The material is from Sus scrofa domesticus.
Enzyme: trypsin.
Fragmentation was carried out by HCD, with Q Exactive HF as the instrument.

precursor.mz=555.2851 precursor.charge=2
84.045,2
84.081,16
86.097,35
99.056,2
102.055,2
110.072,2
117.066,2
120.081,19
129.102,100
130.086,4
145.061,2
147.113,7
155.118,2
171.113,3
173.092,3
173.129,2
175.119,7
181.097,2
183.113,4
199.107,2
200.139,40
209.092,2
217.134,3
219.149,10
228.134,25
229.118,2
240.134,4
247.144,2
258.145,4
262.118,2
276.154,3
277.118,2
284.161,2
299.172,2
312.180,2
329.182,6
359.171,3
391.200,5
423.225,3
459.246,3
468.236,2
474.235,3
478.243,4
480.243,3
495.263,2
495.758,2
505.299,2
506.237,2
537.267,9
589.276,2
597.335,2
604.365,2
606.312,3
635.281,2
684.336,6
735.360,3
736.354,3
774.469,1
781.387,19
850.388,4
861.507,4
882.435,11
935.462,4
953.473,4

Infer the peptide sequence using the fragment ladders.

Precursor at m/z 555.2851 and 2+, hence neutral mass 1108.556 Da.

The y ladder begins at 19.018 (water plus a proton) and is read from the C-terminus:
y1 147.113: +128.095 = K
y2 276.154: +129.041 = E
y3 423.225: +147.071 = F
y4 480.243: +57.018 = G
y5 537.267: +57.024 = G
y6 684.336: +147.069 = F
y7 781.387: +97.051 = P
y8 882.435: +101.048 = T
y9 953.473: +71.038 = A
End of the y ladder to MH+: 156.09 = V with the terminal +57.02

b series, N-terminal residue first, counted from a proton (1.007):
b2 228.134: +227.127 = a gap that may be A + R, or L/I + N, or Q + V (this step gives no order)
b3 329.182: +101.048 = T

Calculated mass 1108.555 Da; matched peptide [+57.0215]-VATPFGGFEK.

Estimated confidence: 90%
Fragment assignments: 84.045: imm. E-H2O; 84.081: imm. K-NH3; 102.055: imm. E; 120.081: imm. F; 129.102: a1; 130.086: y1-NH3; 147.113: y1; 171.113: int. TP-CO; 173.092: int. AT; 181.097: int. TP-H2O; 199.107: int. TP; 200.139: a2; 228.134: b2; 258.145: y2-H2O; 262.118: int. FGG; 276.154: y2; 277.118: int. FE; 329.182: b3; 359.171: int. PFGG; 391.200: y7(2+); 423.225: y3; 468.236: y9-H2O(2+); 480.243: y4; 506.237: int. PFGGF; 537.267: y5; 635.281: int. PFGGFE; 684.336: y6; 781.387: y7; 882.435: y8; 935.462: y9-H2O; 953.473: y9